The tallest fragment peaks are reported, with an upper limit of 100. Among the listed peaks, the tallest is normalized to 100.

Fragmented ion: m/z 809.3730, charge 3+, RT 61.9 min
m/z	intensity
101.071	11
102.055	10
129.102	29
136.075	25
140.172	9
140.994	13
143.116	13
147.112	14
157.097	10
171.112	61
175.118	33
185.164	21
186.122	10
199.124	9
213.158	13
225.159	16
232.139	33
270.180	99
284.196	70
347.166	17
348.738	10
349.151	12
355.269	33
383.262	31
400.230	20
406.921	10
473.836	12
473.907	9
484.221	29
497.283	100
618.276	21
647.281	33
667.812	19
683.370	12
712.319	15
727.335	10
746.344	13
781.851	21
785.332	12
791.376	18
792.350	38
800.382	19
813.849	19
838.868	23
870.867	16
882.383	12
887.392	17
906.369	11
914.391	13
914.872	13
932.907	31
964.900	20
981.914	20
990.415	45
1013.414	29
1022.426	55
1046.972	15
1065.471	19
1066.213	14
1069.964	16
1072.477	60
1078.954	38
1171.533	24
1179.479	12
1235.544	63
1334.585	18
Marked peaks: 175.12: y(1) +R, 232.14: y(2) +G, 347.17: y(3) +D, 484.22: y(4) +H, 647.28: y(5) +Y, 746.34: y(6) +V, 1065.47: y(9) +TAM[Oxidation], 785.33: y(14)++, 813.85: y(15)++ +G, 870.87: y(16)++ +N, 914.39: y(17)++ +S, 964.90: y(18)++ +T, 1022.43: y(19)++ +D, 1078.95: y(20)++ +L, 171.11: b(2) +LG, 270.18: b(3) +V, 383.26: b(4) +L, 1334.59: y(12)-NH3, 781.85: y(15)-CH4SO++, 838.87: y(16)-CH4SO++, 882.38: y(17)-CH4SO++, 932.91: y(18)-CH4SO++, 1013.41: y(19)-H2O++, 1069.96: y(20)-H2O++, 143.12: a(2), 355.27: a(4), 136.08: immonium Y
Call: LGVLDTSNGM[Oxidation]ATANTAM[Oxidation]VYHDGR [0.99]
Mods: oxidation on M10 and oxidation on M17
Elemental formula: C99H160N30O37S2
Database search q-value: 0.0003
Another precursor seems to contribute: VALVYGQM[Oxidation]NEPPGAR, 2+, precursor 809.40. Ions: 284.20: b(3), 400.23: y(4), 497.28: y(5), 1072.48: y(10), 1235.54: y(11)

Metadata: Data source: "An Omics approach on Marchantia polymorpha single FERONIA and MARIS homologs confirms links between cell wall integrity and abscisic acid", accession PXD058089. In terms of species, the sample is from Marchantia polymorpha. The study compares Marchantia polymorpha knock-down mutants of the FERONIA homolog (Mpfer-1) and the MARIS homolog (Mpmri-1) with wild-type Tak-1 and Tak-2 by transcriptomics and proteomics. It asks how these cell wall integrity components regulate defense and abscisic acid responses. Conditions of this sample: run type: fraction series; material: thallus with rhizoids; pooled conditions: Tak-1, Tak-2, Mpfer-1, Mpmri-1; extract: strong cation exchange fractionation; fraction: SCX fraction 7. Digestion of the proteins employed trypsin. How were the spectra acquired? On Q Exactive Plus, using HCD.